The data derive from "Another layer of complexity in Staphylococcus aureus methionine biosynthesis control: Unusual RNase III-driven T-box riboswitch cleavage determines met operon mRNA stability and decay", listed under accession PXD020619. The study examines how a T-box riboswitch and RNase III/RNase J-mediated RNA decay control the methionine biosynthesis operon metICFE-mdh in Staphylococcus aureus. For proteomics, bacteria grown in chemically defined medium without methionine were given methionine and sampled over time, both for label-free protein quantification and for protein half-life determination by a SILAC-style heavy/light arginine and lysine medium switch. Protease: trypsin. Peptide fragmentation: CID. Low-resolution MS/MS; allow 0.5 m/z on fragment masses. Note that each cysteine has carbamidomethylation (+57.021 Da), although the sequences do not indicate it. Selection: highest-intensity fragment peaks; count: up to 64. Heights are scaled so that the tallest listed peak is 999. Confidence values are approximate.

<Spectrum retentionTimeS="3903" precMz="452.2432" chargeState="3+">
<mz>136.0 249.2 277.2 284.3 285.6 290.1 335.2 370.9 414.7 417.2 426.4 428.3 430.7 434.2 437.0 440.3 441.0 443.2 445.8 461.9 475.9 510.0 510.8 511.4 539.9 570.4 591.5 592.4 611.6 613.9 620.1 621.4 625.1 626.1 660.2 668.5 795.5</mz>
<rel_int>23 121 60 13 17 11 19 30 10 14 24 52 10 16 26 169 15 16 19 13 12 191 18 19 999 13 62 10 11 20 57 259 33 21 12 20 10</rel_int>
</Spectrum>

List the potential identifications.
1. IYGVQFHPEVR(+10.01) (99%)

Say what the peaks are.
y4 (510.0), y9^2+ (539.9), y10^2+ (621.4), b2 (277.2), a2 (249.2), imm(Y) (136.0)

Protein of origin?
GMP synthase [glutamine-hydrolyzing] (guaA, A6QE71), residues 166 to 176.